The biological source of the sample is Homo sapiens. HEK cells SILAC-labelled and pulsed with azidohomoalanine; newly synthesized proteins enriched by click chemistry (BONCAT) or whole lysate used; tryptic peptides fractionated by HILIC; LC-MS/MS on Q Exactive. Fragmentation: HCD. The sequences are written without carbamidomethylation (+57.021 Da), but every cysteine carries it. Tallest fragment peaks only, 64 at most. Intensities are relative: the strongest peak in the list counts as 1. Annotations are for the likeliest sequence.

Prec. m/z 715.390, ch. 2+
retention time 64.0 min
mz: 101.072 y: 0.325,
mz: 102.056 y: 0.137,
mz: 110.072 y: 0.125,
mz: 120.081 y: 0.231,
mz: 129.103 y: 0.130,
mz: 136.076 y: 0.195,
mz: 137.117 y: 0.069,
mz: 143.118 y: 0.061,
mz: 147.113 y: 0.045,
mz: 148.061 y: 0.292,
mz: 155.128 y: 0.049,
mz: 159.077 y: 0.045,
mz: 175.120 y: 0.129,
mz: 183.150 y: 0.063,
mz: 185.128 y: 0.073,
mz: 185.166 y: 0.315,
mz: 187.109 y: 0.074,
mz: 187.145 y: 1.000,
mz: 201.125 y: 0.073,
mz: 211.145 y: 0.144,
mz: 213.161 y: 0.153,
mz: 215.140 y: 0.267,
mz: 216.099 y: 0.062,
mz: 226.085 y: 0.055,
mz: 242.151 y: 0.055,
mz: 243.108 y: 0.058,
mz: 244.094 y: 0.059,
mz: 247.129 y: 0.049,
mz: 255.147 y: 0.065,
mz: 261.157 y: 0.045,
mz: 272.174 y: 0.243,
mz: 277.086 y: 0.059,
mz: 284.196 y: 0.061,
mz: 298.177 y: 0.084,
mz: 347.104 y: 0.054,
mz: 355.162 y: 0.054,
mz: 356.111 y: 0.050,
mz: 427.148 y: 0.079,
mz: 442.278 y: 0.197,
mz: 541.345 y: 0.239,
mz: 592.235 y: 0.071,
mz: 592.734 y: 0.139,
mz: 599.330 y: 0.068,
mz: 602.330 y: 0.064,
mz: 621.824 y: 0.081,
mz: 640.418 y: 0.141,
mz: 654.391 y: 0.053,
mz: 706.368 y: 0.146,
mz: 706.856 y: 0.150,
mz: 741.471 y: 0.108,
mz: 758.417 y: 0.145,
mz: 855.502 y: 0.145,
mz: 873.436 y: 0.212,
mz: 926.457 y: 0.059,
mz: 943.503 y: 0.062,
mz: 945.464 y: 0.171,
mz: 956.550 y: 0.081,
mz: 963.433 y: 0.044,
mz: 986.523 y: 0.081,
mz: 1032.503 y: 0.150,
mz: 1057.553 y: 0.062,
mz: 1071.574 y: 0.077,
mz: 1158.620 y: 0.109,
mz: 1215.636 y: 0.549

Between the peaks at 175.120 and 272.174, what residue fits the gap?
The spacing comes out at 97.054. That corresponds to proline (P), residue mass 97.053.

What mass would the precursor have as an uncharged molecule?
Computed: 1428.765 Da. Method: (m/z − 1.00728) × 2.

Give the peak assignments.
175.120	y1
272.174	y2
442.278	y4
541.345	y5
640.418	y6
741.471	y7
855.502	y8
956.550	y9
1071.574	y10
1215.636	y12
215.140	b2
1158.620	b12
255.147	y2-17
187.145	a2
706.368	p-18^2
183.150	int. LP-28
201.125	int. TV
211.145	int. LP
216.099	int. TN

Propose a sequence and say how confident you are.
TLGSDTNTVVGLPR 99%

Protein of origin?
Striatin-interacting protein 1 (STRIP1, Q5VSL9), residues 448 to 461.

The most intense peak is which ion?
That peak, m/z 187.145, is a2: the first 2 residues (TL), charge 1+, minus CO.

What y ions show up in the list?
y1, y2, y4, y5, y6, y7, y8, y9, y10 and y12.